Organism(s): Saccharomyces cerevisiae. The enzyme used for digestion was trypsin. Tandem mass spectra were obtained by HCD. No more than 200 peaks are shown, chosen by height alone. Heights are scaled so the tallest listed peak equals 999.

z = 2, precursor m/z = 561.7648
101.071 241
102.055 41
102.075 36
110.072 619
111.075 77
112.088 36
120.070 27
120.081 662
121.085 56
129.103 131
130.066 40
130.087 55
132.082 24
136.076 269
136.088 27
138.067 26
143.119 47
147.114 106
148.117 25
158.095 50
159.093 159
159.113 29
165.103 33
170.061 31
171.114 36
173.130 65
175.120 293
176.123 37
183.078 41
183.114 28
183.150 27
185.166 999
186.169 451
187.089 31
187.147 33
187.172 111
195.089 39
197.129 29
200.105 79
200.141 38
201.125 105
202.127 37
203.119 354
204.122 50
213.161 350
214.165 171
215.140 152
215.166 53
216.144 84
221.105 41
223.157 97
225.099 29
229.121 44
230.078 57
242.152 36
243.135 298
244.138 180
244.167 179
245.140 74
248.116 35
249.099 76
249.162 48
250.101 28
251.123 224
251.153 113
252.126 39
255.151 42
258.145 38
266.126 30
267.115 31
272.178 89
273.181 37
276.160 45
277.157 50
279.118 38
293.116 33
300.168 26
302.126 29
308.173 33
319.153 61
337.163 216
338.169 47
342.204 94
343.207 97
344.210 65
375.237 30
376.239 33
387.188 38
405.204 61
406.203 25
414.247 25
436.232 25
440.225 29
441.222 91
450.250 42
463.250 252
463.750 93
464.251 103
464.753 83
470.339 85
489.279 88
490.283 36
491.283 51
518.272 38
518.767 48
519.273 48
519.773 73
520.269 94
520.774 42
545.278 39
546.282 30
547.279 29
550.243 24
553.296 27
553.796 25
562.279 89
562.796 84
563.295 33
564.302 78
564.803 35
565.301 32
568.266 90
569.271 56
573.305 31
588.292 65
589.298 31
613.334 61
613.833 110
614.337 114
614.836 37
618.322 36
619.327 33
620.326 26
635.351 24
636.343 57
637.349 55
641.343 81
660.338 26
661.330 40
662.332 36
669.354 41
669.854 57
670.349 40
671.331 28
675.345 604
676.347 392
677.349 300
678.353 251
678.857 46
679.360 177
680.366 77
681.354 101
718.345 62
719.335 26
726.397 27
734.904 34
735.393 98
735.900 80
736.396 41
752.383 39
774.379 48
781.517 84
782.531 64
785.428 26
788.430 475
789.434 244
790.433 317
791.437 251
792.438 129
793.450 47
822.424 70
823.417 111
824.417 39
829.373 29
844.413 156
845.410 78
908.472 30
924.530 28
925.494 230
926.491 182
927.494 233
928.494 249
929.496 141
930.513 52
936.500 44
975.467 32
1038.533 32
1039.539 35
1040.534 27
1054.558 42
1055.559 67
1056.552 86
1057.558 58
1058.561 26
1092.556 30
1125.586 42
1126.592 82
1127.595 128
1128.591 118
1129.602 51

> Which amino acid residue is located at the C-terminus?
Lysine (K)

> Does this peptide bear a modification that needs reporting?
Negative.

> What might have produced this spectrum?
FMYLYEEK
Estimated confidence: 99%

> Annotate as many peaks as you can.
imm(F) = 120.081; imm(Y) = 136.076; a2 = 251.123; y6 = 844.413; y1-H2O = 129.103; y1 = 147.114; y5 = 681.354; y4 = 568.266; y6 isotope = 845.410; b5 = 718.345; y3 = 405.204; y4 isotope = 569.271; imm(F) isotope = 121.085; y1-NH3 = 130.087; y2 = 276.160; imm(E) = 102.055; a2 isotope = 252.126; y3-H2O = 387.188; b2 = 279.118; y2-H2O = 258.145; y7 = 975.467; b6-H2O = 829.373; y1 isotope = 148.117

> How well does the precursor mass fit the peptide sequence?
The expected m/z is 561.7624, making the error +4.2 ppm.

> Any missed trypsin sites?
Zero missed sites.